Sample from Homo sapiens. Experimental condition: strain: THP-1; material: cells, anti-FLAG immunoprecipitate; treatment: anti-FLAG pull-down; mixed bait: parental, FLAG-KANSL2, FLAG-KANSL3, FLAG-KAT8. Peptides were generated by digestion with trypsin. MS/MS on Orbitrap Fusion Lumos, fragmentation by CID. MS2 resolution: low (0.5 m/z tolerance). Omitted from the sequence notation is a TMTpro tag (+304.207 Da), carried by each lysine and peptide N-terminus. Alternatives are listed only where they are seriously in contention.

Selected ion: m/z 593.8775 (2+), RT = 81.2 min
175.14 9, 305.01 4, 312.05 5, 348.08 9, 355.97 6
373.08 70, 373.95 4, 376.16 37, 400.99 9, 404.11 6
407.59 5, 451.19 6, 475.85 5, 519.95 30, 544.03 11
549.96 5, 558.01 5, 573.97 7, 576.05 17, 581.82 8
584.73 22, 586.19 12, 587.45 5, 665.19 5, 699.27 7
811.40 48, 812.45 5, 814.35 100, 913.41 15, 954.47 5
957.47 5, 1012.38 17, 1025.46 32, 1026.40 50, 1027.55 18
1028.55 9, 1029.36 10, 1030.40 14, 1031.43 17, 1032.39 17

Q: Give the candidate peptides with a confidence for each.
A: APIIDVVR - 0.99

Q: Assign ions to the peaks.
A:
175.14 → y1
373.08 → y3
811.40 → y7
376.16 → b1
586.19 → b3
699.27 → b4
814.35 → b5
913.41 → b6
1012.38 → b7
355.97 → y3-NH3
348.08 → a1
584.73 → parent-H2O²⁺
373.95 → y3 isotope
812.45 → y7 isotope

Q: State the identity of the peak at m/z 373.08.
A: The annotation at m/z 373.08 is y3, which stands for the last 3 residues (VVR), charge 1+.

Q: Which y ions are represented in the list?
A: y1, y3 and y7.